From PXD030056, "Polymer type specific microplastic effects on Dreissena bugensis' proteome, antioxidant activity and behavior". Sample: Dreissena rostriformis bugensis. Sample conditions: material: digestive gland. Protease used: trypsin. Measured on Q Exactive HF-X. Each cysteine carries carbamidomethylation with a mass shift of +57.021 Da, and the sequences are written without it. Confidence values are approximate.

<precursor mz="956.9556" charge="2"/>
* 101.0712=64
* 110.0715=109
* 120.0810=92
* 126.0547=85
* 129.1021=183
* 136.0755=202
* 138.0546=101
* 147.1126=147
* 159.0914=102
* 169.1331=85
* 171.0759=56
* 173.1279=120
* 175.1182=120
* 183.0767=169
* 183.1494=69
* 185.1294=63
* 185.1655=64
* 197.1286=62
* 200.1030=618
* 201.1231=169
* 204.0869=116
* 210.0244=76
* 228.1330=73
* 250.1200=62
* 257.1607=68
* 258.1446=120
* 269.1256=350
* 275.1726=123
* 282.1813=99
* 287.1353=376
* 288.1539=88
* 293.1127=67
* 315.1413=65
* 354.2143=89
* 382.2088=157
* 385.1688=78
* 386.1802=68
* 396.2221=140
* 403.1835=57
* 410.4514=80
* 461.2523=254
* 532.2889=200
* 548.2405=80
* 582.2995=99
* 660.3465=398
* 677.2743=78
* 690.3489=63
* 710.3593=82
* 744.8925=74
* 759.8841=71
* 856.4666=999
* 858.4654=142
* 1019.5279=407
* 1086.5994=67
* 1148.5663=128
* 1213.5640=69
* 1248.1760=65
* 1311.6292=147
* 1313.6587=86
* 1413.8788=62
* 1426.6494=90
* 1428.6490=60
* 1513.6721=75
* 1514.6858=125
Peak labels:
ion	m/z
y1	147.11
y2	275.17
y3	461.25
y4	532.29
y6	660.35
y8	856.47
y9	1019.53
y10	1148.57
y11	1311.63
y12	1426.65
y13	1513.67
b2	200.10
b3	287.14
y1-H2O	129.10
y2-H2O	257.16
y2-NH3	258.14
b2-NH3	183.08
b3-H2O	269.13
b4-H2O	382.21
int(PV-CO)	169.13
int(SL-CO)	173.13
int(PV)	197.13
int(SL)	201.12
int(VGA)	228.13
int(SLS)	288.15
int(YE)	293.11
int(AWQ)	386.18
int(PVGAA)	396.22
int(SLSD)	403.18
int(PVGAAW)	582.30
imm. Q	101.07
imm. Y	136.08
imm. W	159.09
y13 M+1	1514.69
Best match: AQSLSDYEYPVGAAWQK (confidence 99%)
PTMs: none
Calculated monoisotopic mass: 1911.9003 Da
Precursor mass error: -1.9 ppm
Source protein: Mitochondrial enolase superfamily member 1 (DPMN_091652, A0A9D4QZB0)
Position in protein: 419-435